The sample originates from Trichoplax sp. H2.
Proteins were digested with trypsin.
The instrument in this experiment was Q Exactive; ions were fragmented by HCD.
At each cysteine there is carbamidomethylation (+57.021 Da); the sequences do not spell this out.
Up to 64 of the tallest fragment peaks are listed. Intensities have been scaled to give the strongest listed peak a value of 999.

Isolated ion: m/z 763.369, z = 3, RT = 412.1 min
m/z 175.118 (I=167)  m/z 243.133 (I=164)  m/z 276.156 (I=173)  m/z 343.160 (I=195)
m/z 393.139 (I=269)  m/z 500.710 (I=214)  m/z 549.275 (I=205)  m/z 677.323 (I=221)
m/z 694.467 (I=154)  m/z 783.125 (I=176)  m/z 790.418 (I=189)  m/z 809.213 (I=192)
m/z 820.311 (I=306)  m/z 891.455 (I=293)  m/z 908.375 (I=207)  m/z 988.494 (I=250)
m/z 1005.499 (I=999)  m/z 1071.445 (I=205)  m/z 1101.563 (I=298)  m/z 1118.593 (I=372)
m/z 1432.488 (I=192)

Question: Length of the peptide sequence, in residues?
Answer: Peptide length = 19 residues.

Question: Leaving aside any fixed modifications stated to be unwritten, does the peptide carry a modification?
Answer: No reportable modification.

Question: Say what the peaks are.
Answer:
  1005.499 y8
  1118.593 y9
  820.311 b7-NH3
  1101.563 y9-NH3
  891.455 y7
  393.139 b3
  988.494 y8-NH3
  677.323 y5
  549.275 y4
  1071.445 b9
  790.418 y6
  276.156 y2
  243.133 int(EL)

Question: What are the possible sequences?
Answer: YDNMAELYAVINTLQCLEK
Estimated confidence: firm, 99%

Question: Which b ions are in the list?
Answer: b3 and b9.

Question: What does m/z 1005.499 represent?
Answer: The m/z 1005.499 peak is y8, meaning the last 8 residues (NTLQCLEK), charge 1+.

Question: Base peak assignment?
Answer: The peak at m/z 1005.499 belongs to y8, i.e. the last 8 residues (NTLQCLEK), charge 1+.

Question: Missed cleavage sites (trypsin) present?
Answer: It has none.